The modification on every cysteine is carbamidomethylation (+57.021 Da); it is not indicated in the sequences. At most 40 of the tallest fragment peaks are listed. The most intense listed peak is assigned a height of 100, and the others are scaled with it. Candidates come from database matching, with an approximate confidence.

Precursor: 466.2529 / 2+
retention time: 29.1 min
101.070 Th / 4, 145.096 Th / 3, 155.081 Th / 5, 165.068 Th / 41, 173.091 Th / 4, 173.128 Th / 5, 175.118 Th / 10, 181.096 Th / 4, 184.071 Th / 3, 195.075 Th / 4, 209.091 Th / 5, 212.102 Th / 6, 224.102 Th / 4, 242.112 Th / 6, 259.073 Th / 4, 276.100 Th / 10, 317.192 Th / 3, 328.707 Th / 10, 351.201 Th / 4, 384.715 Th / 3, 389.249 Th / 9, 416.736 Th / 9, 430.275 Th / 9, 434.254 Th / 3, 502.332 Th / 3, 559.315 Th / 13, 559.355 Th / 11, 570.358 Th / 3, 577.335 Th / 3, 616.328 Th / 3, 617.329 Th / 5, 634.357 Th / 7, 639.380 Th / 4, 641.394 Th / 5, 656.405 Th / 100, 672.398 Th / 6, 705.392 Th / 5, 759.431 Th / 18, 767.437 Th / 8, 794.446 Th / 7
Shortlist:
* M[Oxidation]QPGITLR | 99%
PTMs: oxidation on M1
Formula: C39H70N12O12S
Monoisotopic mass: 930.4957 Da
Mass error: -4.8 ppm
Matched intensity: 51%
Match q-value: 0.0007
Neutral mass: 930.491 Da
Residues whose order the peaks leave open: M1-Q2, T6-L7
Ions assigned:
101.070 Th / 4 (Q immonium), 145.096 Th / 3 (unassigned), 155.081 Th / 5 (internal-PG), 165.068 Th / 41 (unassigned), 173.091 Th / 4 (unassigned), 173.128 Th / 5 (unassigned), 175.118 Th / 10 (y1), 181.096 Th / 4 (unassigned), 184.071 Th / 3 (unassigned), 195.075 Th / 4 (unassigned), 209.091 Th / 5 (unassigned), 212.102 Th / 6 (b2-64), 224.102 Th / 4 (unassigned), 242.112 Th / 6 (unassigned), 259.073 Th / 4 (b2-17), 276.100 Th / 10 (b2), 317.192 Th / 3 (unassigned), 328.707 Th / 10 (y6^2), 351.201 Th / 4 (unassigned), 384.715 Th / 3 (unassigned), 389.249 Th / 9 (y3), 416.736 Th / 9 (unassigned), 430.275 Th / 9 (unassigned), 434.254 Th / 3 (prec-64^2), 502.332 Th / 3 (y4), 559.315 Th / 13 (unassigned), 559.355 Th / 11 (y5), 570.358 Th / 3 (unassigned), 577.335 Th / 3 (unassigned), 616.328 Th / 3 (unassigned), 617.329 Th / 5 (unassigned), 634.357 Th / 7 (unassigned), 639.380 Th / 4 (y6-17), 641.394 Th / 5 (unassigned), 656.405 Th / 100 (y6), 672.398 Th / 6 (unassigned), 705.392 Th / 5 (unassigned), 759.431 Th / 18 (unassigned), 767.437 Th / 8 (y7-17), 794.446 Th / 7 (unassigned)

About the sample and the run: Digestion enzyme: trypsin. Instrument: Orbitrap Fusion Lumos (fragmentation by HCD).